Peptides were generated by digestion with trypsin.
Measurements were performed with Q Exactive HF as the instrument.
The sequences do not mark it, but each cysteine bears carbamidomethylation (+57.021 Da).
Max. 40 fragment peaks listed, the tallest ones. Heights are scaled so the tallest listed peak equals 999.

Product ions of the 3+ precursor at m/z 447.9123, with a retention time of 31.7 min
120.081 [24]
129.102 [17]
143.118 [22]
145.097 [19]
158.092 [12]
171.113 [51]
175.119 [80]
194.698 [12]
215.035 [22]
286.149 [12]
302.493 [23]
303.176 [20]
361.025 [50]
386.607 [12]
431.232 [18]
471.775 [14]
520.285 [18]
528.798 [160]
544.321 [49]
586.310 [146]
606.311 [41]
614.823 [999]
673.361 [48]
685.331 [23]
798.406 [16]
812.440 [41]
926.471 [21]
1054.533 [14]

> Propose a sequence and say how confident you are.
* IGDNLRELQQR 0.99

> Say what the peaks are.
143.118 is a2, 158.092 is y1-NH3, 171.113 is b2, 175.119 is y1, 286.149 is y2-NH3, 303.176 is y2, 431.232 is y3, 471.775 is y7++, 520.285 is b9++, 528.798 is y8++, 544.321 is y4, 586.310 is y9++, 606.311 is y10-NH3++, 614.823 is y10++, 673.361 is y5, 798.406 is b7, 812.440 is y6-NH3

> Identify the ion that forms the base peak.
What appears at m/z 614.823 is y10++, namely the last 10 residues (GDNLRELQQR), charge 2+.

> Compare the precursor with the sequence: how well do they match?
m/z calculated: 447.9126. Resulting error: -0.7 ppm.

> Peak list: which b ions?
b2, b7 and b9.